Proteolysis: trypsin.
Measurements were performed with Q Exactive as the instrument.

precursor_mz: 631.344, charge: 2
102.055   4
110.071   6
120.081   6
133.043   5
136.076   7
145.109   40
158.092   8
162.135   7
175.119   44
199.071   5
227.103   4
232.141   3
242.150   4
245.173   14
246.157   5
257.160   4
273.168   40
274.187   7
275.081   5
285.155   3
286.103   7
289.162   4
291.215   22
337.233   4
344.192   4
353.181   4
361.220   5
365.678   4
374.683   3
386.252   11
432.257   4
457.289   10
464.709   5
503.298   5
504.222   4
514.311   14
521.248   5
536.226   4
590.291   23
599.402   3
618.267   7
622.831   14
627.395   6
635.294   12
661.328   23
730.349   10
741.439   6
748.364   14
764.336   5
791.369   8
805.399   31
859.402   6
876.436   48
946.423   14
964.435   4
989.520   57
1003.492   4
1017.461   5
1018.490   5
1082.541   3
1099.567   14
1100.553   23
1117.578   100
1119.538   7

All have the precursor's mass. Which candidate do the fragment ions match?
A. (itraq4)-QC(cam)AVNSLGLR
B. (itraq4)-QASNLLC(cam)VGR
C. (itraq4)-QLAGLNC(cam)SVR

C.

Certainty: confident, 99%
What each peak is:
mz,ion
133.04,Imm-C(cam)
145.11,cleaved tag
158.09,y1-NH3
175.12,y1
242.15,internal-LAG
245.17,a1
257.16,y2-NH3
273.17,b1
274.19,y2
275.08,internal-NC(cam)
285.16,internal-GLN
344.19,y3-NH3
361.22,y3
386.25,b2
457.29,b3
504.22,y4-NH3
514.31,b4
521.25,y4
599.40,a5
618.27,y5-NH3
622.83,precursor-NH3^2
627.40,b5
635.29,y5
741.44,b6
805.40,y7
859.40,y8-NH3
876.44,y8
989.52,y9